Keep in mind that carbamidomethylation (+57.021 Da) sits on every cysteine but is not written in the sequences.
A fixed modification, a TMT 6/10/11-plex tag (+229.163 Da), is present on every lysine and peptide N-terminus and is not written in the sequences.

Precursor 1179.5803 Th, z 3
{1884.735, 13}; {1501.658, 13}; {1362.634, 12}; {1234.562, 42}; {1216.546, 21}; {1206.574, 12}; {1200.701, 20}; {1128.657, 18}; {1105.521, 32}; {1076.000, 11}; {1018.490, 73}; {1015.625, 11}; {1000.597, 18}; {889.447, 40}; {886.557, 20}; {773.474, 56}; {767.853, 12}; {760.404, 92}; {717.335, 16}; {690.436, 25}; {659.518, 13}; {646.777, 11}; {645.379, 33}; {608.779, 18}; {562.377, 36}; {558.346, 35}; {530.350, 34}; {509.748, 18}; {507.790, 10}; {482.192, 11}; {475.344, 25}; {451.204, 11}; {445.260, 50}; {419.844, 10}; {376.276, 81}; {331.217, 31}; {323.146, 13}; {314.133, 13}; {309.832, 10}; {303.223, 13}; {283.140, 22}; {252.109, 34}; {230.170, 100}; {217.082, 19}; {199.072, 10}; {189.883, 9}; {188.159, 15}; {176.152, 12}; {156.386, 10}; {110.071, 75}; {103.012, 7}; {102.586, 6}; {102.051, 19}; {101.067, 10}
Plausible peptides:
  TNISDEESEQATEM[+15.9949]LVHNAQNLM[+15.9949]QSVK (prob. 0.99)
Share of listed intensity explained: 77% | Bond coverage: 14 of 26 | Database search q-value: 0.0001 | Order taken from the database: A11-M23
Assigned peaks:
110.071  imm H
199.072  int(ES-H2O)
217.082  int(ES)
230.170  intact tag
252.109  int(HN)
303.223  a1
323.146  int(HNA)
331.217  b1
376.276  y1
445.260  b2
451.204  int(HNAQ)
475.344  y2
530.350  a3
558.346  b3
562.377  y3
645.379  b4
690.436  y4
760.404  b5
773.474  y5-CH4SO
886.557  y6-CH4SO
889.447  b6
1000.597  y7-CH4SO
1018.490  b7
1105.521  b8
1128.657  y8-CH4SO
1206.574  a9
1216.546  b9-H2O
1234.562  b9
1362.634  b10

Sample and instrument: Biological source: Homo sapiens. The study measures time-resolved protein secretion of the hepatocyte cell lines HepG2 and HepaRG after acute-phase stimulation with IL1b or IL6, using short serum-free collection windows over several days. It also tests ADAM and matrix metalloprotease inhibitors, such as TAPI-0, for their effect on cell surface shedding. Samples were multiplexed with TMT labels. Protein cleavage by trypsin. What were the spectra measured on? Q Exactive.